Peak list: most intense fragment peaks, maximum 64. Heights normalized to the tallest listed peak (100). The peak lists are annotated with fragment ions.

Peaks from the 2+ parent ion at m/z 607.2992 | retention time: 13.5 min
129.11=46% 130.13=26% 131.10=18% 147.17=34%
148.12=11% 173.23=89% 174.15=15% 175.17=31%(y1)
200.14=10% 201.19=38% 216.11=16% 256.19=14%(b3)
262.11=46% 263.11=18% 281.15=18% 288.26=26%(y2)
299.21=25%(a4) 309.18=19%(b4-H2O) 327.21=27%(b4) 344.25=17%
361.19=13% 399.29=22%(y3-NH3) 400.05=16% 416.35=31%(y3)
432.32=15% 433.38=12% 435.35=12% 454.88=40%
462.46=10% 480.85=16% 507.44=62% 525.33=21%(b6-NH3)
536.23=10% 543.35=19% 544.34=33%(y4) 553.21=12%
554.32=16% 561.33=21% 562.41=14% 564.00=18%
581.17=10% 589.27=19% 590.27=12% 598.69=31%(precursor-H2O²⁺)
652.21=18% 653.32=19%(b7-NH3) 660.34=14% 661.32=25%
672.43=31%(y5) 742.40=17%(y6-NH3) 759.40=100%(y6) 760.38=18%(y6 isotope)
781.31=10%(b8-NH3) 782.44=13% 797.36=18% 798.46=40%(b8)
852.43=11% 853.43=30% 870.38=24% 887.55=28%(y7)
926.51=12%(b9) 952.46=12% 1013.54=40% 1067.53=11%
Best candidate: (-17.03)-QGSAQSQQQIR
ID confidence: high, 99%
Close rivals: none close
Modifications: cyclisation to pyroglutamate on the N-terminus; Calculated monoisotopic mass: 1212.5847 Da; Precursor mass error: -0.7 ppm; Explained intensity: 37%; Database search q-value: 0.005; Protein: Kinesin-like protein KIF7 (KIF7, Q2M1P5); Precursor neutral mass: 1212.584 Da

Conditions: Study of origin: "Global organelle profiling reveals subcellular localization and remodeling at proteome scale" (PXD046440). The study's record names Homo sapiens and Human coronavirus OC43. The sample: strain: HEK293; material: cells. Proteolysis was carried out with trypsin. Which instrument and fragmentation? Orbitrap Fusion Lumos and HCD. Fragment masses are of low resolution, good to about 0.5 m/z.